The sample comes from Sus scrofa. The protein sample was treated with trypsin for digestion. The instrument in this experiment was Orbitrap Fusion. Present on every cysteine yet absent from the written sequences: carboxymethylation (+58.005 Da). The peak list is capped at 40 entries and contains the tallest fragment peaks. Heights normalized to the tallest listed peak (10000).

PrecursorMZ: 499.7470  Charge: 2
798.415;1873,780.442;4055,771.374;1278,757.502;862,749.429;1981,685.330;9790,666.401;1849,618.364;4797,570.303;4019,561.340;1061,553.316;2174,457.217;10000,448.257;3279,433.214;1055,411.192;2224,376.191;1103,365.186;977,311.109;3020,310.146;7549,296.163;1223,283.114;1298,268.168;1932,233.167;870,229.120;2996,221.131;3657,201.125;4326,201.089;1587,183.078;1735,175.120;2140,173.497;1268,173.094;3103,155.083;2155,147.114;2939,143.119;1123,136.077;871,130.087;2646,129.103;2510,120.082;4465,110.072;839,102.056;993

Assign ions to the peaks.
147.11 -> y1 +K, 310.15 -> y2 +M(diox), 457.22 -> y3 +F, 570.30 -> y4 +I, 685.33 -> y5 +D, 798.42 -> y6 +I, 201.09 -> b2 +EA, 129.10 -> y1-H2O, 130.09 -> y1-NH3, 183.08 -> b2-H2O, 296.16 -> b3-H2O, 411.19 -> b4-H2O, 102.06 -> a1, 173.09 -> a2, 201.13 -> internal ID-CO, 229.12 -> internal ID, 283.11 -> internal FM(diox)-CO, 311.11 -> internal FM(diox), 376.19 -> internal DIF, 120.08 -> imm. F

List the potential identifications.
EAIDIFM(diox)K [0.90]

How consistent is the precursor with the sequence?
By calculation the m/z is 499.7468, which means an error of +0.4 ppm.